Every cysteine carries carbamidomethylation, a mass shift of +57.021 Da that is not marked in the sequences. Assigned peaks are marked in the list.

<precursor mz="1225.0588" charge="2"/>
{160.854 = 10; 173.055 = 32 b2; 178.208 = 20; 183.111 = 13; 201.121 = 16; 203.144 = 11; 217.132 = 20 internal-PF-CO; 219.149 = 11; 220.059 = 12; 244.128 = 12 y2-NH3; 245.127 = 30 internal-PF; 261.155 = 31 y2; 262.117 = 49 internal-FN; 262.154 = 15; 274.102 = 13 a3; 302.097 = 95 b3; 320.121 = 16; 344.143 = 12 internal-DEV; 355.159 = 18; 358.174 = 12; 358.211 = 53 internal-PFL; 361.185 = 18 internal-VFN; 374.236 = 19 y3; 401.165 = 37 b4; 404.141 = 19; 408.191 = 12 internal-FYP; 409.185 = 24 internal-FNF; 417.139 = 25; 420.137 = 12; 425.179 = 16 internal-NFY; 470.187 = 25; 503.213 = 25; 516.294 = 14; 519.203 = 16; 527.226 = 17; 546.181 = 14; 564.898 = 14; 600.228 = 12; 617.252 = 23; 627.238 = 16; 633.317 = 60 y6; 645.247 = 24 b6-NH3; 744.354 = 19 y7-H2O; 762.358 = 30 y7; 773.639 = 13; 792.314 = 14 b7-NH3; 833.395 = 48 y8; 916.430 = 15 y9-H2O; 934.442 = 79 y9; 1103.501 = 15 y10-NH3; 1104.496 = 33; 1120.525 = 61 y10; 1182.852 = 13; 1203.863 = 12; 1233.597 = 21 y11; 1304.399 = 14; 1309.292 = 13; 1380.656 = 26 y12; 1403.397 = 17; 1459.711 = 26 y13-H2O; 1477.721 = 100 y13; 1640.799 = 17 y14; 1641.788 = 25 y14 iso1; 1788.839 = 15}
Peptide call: GDEVFNFYPFLWTAEGSDINK (confidence 99%)
Theoretical neutral mass: 2448.1274 Da
Precursor error: -9.9 ppm
Matched intensity: 67%
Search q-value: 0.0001
Source protein: DUF2625 domain-containing protein (Fjoh_4707, A5FAS0)
Protein positions: 201-221
Observed mass: 2448.103 Da
Order taken from the database: G1-D2, F5-F7, G16-D18, N20-K21

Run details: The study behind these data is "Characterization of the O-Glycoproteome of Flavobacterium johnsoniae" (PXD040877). Organism(s): Flavobacterium johnsoniae UW101. Conditions of this sample: strain: UW101; material: soluble fraction; extract: SDS-PAGE gel bands, trypsin digest. Enzyme used for proteolysis: trypsin. MS/MS acquired on Orbitrap Fusion Lumos.